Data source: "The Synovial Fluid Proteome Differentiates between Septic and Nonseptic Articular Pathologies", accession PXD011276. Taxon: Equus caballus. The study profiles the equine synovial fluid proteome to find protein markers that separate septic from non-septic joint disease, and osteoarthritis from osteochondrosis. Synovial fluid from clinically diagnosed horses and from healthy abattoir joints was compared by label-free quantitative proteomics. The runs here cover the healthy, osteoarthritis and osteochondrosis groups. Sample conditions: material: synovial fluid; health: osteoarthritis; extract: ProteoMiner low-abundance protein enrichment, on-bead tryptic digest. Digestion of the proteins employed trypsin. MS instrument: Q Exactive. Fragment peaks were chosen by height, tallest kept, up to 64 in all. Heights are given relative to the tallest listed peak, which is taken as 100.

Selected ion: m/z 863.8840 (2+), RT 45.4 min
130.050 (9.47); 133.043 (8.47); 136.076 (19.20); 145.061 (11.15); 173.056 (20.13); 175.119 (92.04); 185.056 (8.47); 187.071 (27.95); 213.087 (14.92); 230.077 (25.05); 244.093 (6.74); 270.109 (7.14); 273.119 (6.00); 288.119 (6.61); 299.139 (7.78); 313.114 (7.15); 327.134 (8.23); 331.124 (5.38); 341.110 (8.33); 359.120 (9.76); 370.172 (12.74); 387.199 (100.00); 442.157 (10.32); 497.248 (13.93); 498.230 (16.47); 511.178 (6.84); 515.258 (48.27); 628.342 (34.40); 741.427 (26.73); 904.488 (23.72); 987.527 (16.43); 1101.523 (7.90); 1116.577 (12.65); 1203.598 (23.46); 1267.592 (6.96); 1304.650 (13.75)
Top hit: N[Deamidated]GGETSEM[Oxidation]YLIQPDR, near certain
Modifications: deamidation on N1 and oxidation on M8
Elemental formula: C71H111N19O29S
Theoretical neutral mass: 1725.7516 Da
Precursor mass error: +1.1 ppm
Source protein: Fibrinogen beta chain (FGB, F6PH38)
Position in protein: 251-265
Organism: Equus caballus
Precursor neutral mass: 1725.753 Da
Peak annotations: 387.199 = y3; 175.119 = y1; 515.258 = y4; 628.342 = y5; 187.071 = int(GE); 741.427 = y6; 230.077 = b3; 904.488 = y7; 1203.598 = y10-CH4SO; 173.056 = b2; 136.076 = Imm-Y; 498.230 = y4-NH3; 987.527 = y8-CH4SO; 213.087 = int(PD); 497.248 = y4-H2O; 1304.650 = y11-CH4SO; 370.172 = y3-NH3; 1116.577 = y9-CH4SO; 145.061 = a2; 442.157 = b5-H2O; 359.120 = b4; 341.110 = b4-H2O; 270.109 = int(GET-H2O); 1267.592 = y10; 244.093 = int(GGE); 288.119 = int(GET); 273.119 = y2-NH3; 331.124 = a4